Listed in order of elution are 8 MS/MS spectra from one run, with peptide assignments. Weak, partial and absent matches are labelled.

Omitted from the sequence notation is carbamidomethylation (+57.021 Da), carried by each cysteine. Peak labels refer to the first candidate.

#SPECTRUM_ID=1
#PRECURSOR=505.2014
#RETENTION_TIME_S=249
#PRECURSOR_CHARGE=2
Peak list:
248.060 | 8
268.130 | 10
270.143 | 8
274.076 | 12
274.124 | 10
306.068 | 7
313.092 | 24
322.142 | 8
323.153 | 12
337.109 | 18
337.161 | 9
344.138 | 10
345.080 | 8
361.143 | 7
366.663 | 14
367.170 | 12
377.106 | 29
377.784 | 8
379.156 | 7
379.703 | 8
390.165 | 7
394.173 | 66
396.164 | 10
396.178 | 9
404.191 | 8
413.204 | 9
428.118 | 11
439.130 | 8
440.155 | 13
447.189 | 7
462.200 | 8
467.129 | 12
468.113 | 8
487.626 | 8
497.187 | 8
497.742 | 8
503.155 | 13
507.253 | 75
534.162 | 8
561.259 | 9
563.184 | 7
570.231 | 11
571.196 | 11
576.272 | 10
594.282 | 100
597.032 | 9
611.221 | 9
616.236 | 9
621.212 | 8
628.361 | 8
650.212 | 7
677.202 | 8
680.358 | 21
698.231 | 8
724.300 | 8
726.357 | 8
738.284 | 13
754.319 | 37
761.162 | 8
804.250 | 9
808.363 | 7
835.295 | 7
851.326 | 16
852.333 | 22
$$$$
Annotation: y3 (394.173), y4 (507.253), y5 (594.282), y6 (754.319), b5 (503.155), b6 (616.236), y5-H2O (576.272)
Leading candidate: GES(-18.01)CSLCSK
Reliability: 0.50
Could also be: GE(-18.01)SCSLCSK 0.40

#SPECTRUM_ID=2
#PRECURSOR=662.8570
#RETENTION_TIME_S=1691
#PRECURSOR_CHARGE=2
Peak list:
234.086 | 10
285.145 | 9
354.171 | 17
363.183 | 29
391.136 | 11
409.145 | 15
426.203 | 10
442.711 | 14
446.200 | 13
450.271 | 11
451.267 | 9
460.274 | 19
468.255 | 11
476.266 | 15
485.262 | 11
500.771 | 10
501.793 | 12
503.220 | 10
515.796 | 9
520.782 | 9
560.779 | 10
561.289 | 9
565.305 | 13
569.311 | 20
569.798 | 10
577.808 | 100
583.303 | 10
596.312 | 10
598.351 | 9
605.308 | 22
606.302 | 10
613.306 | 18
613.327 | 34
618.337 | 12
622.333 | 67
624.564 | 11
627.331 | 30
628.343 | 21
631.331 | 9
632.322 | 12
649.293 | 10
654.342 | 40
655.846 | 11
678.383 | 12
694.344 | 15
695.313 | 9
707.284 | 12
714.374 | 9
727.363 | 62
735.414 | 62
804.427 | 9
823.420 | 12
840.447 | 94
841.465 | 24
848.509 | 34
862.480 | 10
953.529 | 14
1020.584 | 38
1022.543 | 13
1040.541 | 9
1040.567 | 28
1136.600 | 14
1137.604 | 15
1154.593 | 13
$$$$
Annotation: y3 (363.183), y4 (476.266), y5 (613.327), y6 (727.363), y7 (840.447), y8 (953.529), y9 (1040.567), y9(2+) (520.782), y10 (1154.593), y10(2+) (577.808), y11(2+) (627.331), b5 (485.262), b6 (598.351), y7-NH3 (823.420), y8-H2O(2+) (468.255), y9-H2O (1022.543), y10-H2O (1136.600), y11-H2O(2+) (618.337), b4-H2O (354.171), p-NH3(2+) (654.342), y10-H2O isotope (1137.604)
Leading candidate: AVNSLLNHLTDK
Reliability: 0.99
Could also be: nothing close
Modified residues: none
Peptide ends: one end was not made by the enzyme

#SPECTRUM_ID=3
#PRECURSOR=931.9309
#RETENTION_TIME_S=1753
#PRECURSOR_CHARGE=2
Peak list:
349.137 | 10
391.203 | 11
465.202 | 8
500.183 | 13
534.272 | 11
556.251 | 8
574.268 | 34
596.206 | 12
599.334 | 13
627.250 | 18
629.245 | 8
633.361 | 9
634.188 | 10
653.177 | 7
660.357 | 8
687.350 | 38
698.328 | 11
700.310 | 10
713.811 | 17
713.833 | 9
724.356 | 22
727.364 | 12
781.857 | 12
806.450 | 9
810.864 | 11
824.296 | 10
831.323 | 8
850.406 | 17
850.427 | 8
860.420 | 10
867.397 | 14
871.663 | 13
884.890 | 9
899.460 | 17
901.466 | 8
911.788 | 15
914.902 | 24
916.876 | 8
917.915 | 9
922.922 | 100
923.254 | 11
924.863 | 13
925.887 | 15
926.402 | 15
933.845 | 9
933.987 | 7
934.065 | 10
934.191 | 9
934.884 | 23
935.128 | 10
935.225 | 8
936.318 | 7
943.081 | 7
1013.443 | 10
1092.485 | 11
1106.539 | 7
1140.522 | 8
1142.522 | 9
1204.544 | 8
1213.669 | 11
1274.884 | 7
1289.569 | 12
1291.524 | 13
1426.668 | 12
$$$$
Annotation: y6 (724.356), y8 (926.402), y9 (1013.443), y11 (1289.569), y12 (1426.668), y12(2+) (713.833), y14(2+) (810.864), y15(2+) (867.397), b5 (574.268), b6 (687.350), b7 (850.427), b5-H2O (556.251), p-H2O(2+) (922.922)
Leading candidate: ELGHHIYSSDSSFEVR
Reliability: 0.85
Could also be: other 0.15
Modified residues: none
Peptide ends: one end was not made by the enzyme

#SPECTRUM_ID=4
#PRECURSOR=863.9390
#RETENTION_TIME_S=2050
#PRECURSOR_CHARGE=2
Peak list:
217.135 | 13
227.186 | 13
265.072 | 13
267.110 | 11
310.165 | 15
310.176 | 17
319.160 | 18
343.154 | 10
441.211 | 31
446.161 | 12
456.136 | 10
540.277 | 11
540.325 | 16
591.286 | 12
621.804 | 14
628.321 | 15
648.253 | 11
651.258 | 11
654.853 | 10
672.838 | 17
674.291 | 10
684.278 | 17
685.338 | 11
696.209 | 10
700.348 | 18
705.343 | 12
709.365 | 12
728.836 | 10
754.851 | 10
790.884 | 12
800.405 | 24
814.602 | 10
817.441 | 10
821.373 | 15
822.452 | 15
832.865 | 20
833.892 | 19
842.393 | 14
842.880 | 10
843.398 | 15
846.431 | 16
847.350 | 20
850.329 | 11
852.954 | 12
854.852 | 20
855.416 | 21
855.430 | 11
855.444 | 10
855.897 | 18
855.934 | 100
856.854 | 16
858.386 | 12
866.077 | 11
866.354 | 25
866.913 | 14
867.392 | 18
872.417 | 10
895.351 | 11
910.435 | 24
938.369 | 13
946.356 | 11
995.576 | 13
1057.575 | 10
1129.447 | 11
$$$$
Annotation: no ion series assigned
Leading candidate: not identified

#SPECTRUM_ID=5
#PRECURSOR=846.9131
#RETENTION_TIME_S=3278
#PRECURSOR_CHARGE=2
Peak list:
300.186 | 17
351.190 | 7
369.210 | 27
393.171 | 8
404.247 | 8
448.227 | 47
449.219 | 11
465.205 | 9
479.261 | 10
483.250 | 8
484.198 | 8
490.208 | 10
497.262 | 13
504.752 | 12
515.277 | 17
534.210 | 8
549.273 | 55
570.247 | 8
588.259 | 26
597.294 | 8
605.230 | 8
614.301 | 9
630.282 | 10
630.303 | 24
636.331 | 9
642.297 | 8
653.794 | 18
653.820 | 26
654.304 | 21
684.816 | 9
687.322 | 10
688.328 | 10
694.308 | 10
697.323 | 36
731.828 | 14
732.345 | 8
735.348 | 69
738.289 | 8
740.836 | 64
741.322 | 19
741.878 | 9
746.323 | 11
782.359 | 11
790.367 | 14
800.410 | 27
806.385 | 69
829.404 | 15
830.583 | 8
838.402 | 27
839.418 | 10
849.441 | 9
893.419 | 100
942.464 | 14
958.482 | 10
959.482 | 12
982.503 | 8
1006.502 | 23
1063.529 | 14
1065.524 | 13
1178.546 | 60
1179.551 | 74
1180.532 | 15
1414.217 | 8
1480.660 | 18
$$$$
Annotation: y7 (630.303), y8 (687.322), y9 (800.410), y11 (958.482), b7 (735.348), b8 (806.385), b9 (893.419), b10 (1006.502), b11 (1063.529), p-NH3(2+) (838.402)
Leading candidate: (+26.02)-RYASGSSASLGGPESAVA
Reliability: 0.35
Could also be: other 0.65

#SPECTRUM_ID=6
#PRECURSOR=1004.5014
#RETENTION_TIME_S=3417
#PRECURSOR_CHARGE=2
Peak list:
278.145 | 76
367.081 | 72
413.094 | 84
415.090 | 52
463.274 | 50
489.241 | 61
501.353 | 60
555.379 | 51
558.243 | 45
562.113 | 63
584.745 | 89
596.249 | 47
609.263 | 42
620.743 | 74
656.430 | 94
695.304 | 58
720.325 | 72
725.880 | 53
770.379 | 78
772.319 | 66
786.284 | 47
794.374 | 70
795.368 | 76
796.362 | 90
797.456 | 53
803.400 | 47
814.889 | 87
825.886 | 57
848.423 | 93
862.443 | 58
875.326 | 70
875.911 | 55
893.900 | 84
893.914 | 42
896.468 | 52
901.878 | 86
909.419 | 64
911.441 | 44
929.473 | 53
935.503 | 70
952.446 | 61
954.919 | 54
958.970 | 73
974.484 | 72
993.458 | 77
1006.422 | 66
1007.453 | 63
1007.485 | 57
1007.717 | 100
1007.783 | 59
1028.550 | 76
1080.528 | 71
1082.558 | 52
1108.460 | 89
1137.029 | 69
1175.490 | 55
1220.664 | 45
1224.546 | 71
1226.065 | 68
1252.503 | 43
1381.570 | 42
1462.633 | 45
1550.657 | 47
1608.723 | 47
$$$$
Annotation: y5 (555.379), y6 (656.430), y9 (1028.550), y12(2+) (725.880), y16(2+) (896.468), b6 (558.243), b7 (695.304), b8 (794.374), b14 (1550.657)
Leading candidate: TDGGLNHVWDQETPVVLK
Reliability: 0.75
Could also be: other 0.25

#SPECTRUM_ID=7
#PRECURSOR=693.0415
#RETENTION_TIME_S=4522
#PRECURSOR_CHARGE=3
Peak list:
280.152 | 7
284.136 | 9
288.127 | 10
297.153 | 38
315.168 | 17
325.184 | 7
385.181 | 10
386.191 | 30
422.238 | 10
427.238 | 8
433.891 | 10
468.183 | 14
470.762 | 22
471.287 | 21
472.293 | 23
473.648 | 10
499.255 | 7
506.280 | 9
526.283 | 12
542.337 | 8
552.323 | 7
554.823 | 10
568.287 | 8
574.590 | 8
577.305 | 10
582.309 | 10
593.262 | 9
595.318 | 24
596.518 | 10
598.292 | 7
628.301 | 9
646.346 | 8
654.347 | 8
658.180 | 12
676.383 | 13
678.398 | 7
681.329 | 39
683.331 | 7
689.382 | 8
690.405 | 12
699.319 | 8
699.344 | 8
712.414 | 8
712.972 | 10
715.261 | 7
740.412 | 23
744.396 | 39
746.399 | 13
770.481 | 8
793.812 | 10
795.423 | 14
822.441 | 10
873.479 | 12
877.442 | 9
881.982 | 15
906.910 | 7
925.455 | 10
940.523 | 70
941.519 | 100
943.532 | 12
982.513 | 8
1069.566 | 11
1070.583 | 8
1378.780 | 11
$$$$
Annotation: y4 (471.287), y6 (744.396), y7(2+) (422.238), y8 (940.523), y8(2+) (470.762), y9 (1069.566), y12 (1378.780), y13(2+) (740.412), y15(2+) (881.982), b3 (315.168), b5 (598.292), b6 (699.344), y15-NH3(2+) (873.479), b3-H2O (297.153), b6-H2O (681.329), int LPN (325.184), int PWTPL (595.318)
Leading candidate: NSIPWTPLVQ(+0.98)PVCLPNIK
Reliability: 0.90
Could also be: nothing close
Modified residues: deamidation on Q10

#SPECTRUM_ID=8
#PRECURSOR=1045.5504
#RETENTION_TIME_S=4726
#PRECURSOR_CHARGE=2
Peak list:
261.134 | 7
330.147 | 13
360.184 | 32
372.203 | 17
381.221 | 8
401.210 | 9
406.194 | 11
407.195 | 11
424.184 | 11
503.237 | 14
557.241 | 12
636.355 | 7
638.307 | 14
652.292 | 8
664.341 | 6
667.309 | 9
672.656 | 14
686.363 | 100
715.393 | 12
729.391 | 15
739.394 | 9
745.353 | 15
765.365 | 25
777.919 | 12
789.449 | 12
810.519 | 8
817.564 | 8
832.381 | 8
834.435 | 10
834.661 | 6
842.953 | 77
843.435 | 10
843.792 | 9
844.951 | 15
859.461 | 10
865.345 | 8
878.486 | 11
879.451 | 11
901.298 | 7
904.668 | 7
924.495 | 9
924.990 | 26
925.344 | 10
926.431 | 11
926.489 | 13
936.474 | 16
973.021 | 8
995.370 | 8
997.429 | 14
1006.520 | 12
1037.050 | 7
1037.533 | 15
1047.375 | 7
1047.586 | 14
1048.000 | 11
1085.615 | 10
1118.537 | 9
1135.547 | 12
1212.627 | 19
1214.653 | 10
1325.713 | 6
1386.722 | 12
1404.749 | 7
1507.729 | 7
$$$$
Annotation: y6 (686.363), y10 (1212.627), y11 (1325.713), y14(2+) (842.953), y15(2+) (924.495), b3 (406.194), b4 (503.237), b6 (765.365), b8 (1006.520), b9 (1135.547), b11 (1404.749), y14-NH3(2+) (834.435), b9-NH3 (1118.537), b11-H2O (1386.722), p-NH3(2+) (1037.050), int YPY (424.184)
Leading candidate: EIYPYVIQELRPTLNEL
Reliability: 0.35
Could also be: other 0.65

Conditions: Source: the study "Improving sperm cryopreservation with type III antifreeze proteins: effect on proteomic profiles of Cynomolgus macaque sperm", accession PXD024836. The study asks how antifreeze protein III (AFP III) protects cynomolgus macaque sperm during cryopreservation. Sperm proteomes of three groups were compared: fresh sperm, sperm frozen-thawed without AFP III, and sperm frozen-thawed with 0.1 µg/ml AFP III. Recorded for this sample: organism: Macaca fascicularis; material: sperm. Enzyme used for proteolysis: trypsin. Instrument used: timsTOF Pro.